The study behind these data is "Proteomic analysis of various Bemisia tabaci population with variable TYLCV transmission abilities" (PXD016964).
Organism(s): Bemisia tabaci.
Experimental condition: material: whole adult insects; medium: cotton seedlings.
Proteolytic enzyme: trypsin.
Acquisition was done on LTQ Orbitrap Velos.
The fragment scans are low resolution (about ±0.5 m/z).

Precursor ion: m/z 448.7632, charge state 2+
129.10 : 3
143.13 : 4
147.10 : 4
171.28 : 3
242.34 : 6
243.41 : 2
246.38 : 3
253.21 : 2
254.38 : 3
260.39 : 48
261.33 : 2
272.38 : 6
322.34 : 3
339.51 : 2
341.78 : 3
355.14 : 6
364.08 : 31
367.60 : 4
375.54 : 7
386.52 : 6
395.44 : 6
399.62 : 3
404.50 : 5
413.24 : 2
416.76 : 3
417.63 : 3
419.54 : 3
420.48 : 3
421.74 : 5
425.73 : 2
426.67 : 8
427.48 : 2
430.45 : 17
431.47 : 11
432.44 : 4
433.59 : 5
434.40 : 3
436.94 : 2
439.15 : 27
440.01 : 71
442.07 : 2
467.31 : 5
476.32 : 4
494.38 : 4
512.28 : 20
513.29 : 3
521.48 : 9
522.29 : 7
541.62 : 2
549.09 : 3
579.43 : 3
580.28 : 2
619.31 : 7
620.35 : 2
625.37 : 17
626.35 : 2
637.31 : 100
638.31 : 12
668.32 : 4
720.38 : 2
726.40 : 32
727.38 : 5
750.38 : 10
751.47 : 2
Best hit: GLTLHDIK, confident
Chemical formula: C40H69N11O12
Theoretical neutral mass: 895.5127 Da
Backbone bonds with an ion: 5 of 7
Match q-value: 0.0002
Source protein: Uncharacterized protein (BEMITA_LOCUS7900, A0A9P0ABJ0)
Location: 6-13
Organism: Bemisia tabaci
Observed mass: 895.512 Da
Order taken from the database: G1-L2, H5-D6
Annotated peaks:
- 129.10: y1-H2O
- 143.13: a2
- 147.10: y1
- 260.39: y2
- 364.08: y6²⁺
- 440.01: precursor-H2O²⁺
- 512.28: y4
- 513.29: y4 isotope
- 619.31: b6-H2O
- 625.37: y5
- 626.35: y5 isotope
- 637.31: b6
- 638.31: b6 isotope
- 726.40: y6
- 727.38: y6 isotope
- 750.38: b7
- 751.47: b7 isotope